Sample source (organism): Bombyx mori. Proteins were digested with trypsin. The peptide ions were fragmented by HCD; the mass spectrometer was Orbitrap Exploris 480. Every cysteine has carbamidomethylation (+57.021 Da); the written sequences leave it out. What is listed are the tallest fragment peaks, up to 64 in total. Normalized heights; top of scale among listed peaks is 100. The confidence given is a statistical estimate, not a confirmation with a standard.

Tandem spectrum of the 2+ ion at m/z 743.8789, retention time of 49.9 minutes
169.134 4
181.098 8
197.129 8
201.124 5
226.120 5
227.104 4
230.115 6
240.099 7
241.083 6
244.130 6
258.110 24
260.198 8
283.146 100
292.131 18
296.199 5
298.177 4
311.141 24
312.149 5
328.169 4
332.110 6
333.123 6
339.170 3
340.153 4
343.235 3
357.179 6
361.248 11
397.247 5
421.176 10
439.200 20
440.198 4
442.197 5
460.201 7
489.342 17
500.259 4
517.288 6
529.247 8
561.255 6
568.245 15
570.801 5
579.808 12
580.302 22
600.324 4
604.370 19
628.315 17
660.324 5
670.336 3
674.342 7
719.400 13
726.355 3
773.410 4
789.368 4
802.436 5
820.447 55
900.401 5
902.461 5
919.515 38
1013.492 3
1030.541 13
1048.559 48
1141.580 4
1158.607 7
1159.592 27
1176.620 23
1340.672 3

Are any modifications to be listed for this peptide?
No reportable modification.

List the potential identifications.
FYQEVTDDKTLK, probability 99%

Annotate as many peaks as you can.
a2 = 283.146, y7 = 820.447, y9 = 1048.559, y8 = 919.515, y10-NH3 = 1159.592, internal QE = 258.110, b2 = 311.141, y10 = 1176.620, y10-NH3^2 = 580.302, b3 = 439.200, y5 = 604.370, internal YQ = 292.131, y4 = 489.342, b4 = 568.245, y6 = 719.400, y9-H2O = 1030.541, y10-H2O^2 = 579.808, y3 = 361.248, internal YQE = 421.176, y2 = 260.198, y10-H2O = 1158.607, internal QE-H2O = 240.099, internal QE-CO = 230.115, internal QEV = 357.179, internal TDD = 332.110, internal DK = 244.130, y7-H2O = 802.436, internal VT = 201.124, y3-H2O = 343.235, internal QEV-H2O = 339.170

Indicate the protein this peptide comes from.
Apolipophorins (A0A8R2AHC4), residues 2439 to 2450 (not unique: other genes encoding it, 2).

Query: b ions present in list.
b2, b3 and b4.

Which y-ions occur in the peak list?
y2, y3, y4, y5, y6, y7, y8, y9 and y10.

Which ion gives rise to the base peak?
m/z 283.146 represents a2, namely the first 2 residues (FY), charge 1+, minus CO.